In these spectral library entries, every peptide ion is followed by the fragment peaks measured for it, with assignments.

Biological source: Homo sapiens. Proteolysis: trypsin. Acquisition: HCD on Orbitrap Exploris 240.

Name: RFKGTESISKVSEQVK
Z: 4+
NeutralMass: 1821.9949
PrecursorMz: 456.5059
'101.071': 10 "imm. Q"
'102.055': 6 "imm. E"
'120.081': 5 "imm. F"
'129.102': 100 "y1-H2O"
'130.086': 15 "y1-NH3"
'136.076': 6
'147.113': 17 "y1"
'173.128': 11 "SI-CO internal"
'175.119': 3
'189.087': 4 "ES-CO internal"
'195.112': 4
'198.123': 5 "SK-H2O internal"
'201.123': 4 "SI internal"
'216.134': 21 "SK internal"
'217.082': 6 "ES internal"
'236.144': 5 "b4-H2O++"
'245.150': 4 "b4++"
'246.181': 9 "y2"
'276.181': 4 "a2"
'281.675': 4
'286.668': 4 "b5-H2O++"
'304.176': 9 "b2"
'321.205': 7
'345.140': 17 "SEQ internal"
'356.230': 5 "y3-H2O"
'357.212': 7 "y3-NH3"
'374.238': 6 "y3"
'394.705': 5 "b7-H2O++"
'399.894': 5
'402.572': 7
'403.708': 4 "b7++"
'405.900': 8
'411.903': 5 "b11+++"
'412.235': 5 "b11+++ isotope"
'432.271': 9 "b3"
'437.251': 6
'444.208': 7 "VSEQ internal"
'446.256': 17
'451.246': 3 "b8-H2O++"
'452.003': 6 "precursor-H2O++++"
'452.254': 12 "precursor-NH3++++"
'460.256': 4 "b8++"
'486.265': 5
'489.292': 4 "b4"
'489.602': 6
'503.281': 8 "y4"
'503.771': 5 "b9++"
'552.814': 6 "y10++"
'567.818': 7 "b10++"
'572.316': 4
'590.314': 60 "y5"
'592.309': 4
'608.343': 5 "b11-H2O++"
'608.841': 5 "b11-NH3++"
'617.346': 3 "b11++"
'689.382': 19 "y6"
'719.385': 5 "b6"
'788.400': 5 "b7-H2O"
'806.413': 7 "b7"
'891.504': 7 "a8"
'904.512': 6 "y8"
'919.499': 7 "b8"
'988.518': 5 "b9-H2O"
'1006.539': 6 "b9"
END
Match confidence: 0.99